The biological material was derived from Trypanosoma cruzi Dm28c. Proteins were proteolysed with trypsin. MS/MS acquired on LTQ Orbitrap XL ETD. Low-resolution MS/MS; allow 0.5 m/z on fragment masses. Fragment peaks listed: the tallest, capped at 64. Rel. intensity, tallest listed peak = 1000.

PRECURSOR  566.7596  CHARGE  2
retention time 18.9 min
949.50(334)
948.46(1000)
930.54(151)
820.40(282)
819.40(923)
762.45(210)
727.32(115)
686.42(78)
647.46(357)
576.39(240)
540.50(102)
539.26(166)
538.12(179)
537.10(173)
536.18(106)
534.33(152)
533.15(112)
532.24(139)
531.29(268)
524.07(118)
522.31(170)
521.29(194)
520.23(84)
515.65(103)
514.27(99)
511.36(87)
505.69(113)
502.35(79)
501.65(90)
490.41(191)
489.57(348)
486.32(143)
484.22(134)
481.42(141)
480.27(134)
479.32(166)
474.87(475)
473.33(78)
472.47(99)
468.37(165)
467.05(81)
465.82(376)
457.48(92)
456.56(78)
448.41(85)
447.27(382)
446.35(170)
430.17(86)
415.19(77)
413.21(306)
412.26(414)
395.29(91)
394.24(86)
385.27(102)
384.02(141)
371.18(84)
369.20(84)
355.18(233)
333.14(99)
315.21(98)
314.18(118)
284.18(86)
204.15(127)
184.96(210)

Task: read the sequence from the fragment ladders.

With a charge of 2+, the precursor at m/z 566.7596 amounts to 1131.505 Da as a neutral molecule.

y series, read from the C-terminus, starting from water plus a proton (19.018):
y2 204.15: +185.13 = a gap consistent with A + N, or G + K/Q
y3 333.14: +128.99 = E
y4 447.27: +114.13 = N
y5 576.39: +129.12 = E
y6 647.46: +71.07 = A
y7 762.45: +114.99 = D
y8 819.40: +56.95 = G
y9 948.46: +129.06 = E
From the last y ion up to MH+: 184.05 = a gap consistent with A + L/I, or P + S

Here is the b series, read from the N-terminus and starting from a proton (1.007):
b? 314.18: +313.17 = residues left unassigned
b? 371.18: +57.00 = G
b? 486.32: +115.14 = D
b? 686.42: +200.10 = a gap consistent with A + E, or L/I + S, or T + V

Partial sequence: <184.05>EGDAENE<185.13>.

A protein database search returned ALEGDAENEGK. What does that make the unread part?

184.05 Da is AL, whose residues add up to 184.121.
185.13 Da is GK, whose residues add up to 185.116.
Its calculated mass is 1131.504 Da, and the precursor gives 1131.505.

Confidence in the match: near certain
Interpreted peaks:
948.46 → y9
819.40 → y8
474.87 → y9²⁺
447.27 → y4
647.46 → y6
949.50 → y9 13C
820.40 → y8 13C
531.29 → y10²⁺
576.39 → y5
762.45 → y7
486.32 → b5
204.15 → y2
314.18 → b3
333.14 → y3
448.41 → y4 13C
371.18 → b4
686.42 → b7